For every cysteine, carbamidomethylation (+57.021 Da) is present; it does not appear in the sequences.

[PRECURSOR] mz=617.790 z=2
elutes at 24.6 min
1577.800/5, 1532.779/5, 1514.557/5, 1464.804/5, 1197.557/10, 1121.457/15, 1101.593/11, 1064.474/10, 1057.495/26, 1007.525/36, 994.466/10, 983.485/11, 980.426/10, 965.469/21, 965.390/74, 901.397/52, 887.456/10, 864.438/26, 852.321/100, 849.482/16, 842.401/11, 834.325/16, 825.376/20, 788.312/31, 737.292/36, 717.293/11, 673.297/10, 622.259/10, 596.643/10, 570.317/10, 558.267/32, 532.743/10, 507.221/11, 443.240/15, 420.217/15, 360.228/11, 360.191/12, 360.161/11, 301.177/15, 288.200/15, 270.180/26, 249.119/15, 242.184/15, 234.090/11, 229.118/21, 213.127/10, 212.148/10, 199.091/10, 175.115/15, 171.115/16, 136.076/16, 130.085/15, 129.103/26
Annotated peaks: 622.259 = y5 | 737.292 = y6 | 852.321 = y7 | 965.390 = y8 | 1064.474 = y9 | 532.743 = y9++ | 171.115 = b2 | 270.180 = b3 | 443.240 = y4-CH4SO | 558.267 = y5-CH4SO | 673.297 = y6-CH4SO | 834.325 = y7-H2O | 1057.495 = y10-CH4SO | 242.184 = a3
Candidate sequences:
* LGVLDDDM(ox)ANR - 99%
Mods: oxidation on M8
Monoisotopic mass: 1233.5660 Da
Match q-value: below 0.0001
Precursor neutral mass: 1233.565 Da
Stretches of unproven order: L1-G2, D7-R11

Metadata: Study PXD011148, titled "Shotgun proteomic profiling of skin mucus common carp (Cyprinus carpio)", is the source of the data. Sampled organism(s): Cyprinus carpio. Mucus solubilized in urea/thiourea/CHAPS lysis buffer, sonicated; 1D SDS-PAGE, silver staining, in-gel trypsin digestion; nano-LC on a 25 cm PepMap C18 column, TripleTOF 5600+ with IDA library runs and SWATH quantification. Protease used: trypsin. The peptides were measured on TripleTOF 5600.